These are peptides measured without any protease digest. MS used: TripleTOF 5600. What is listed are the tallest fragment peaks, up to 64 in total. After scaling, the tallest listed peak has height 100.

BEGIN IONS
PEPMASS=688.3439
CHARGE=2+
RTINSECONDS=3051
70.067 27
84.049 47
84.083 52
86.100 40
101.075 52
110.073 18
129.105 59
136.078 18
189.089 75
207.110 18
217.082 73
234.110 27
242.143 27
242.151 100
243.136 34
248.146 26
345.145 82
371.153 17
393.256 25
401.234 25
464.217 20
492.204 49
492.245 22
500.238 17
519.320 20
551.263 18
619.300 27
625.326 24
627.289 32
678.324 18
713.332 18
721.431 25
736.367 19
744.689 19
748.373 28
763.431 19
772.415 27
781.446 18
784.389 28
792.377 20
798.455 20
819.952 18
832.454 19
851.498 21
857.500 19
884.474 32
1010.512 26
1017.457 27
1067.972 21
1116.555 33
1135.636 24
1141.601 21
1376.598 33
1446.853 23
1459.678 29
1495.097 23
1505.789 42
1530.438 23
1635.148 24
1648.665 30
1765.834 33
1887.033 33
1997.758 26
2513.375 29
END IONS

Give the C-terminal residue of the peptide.
L/I (leucine or isoleucine).

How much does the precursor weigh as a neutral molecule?
Evaluating 2 × (m/z − 1.00728) gives 1374.673 Da.

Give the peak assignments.
m/z 721.43: y6
m/z 884.47: y7 +Y
m/z 217.08: b2 +SE
m/z 345.15: b3 +Q
m/z 492.20: b4 +F
m/z 1017.46: b8
m/z 1116.56: b9 +V
m/z 242.15: y2-H2O
m/z 243.14: y2-NH3
m/z 500.24: b8-H2O²⁺
m/z 189.09: a2
m/z 464.22: a4
m/z 136.08: immonium Y

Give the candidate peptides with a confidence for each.
SEQFYKYAVQL, fairly confident, 90%

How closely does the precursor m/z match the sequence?
Against the calculated m/z of 688.3483, the error is -6.3 ppm.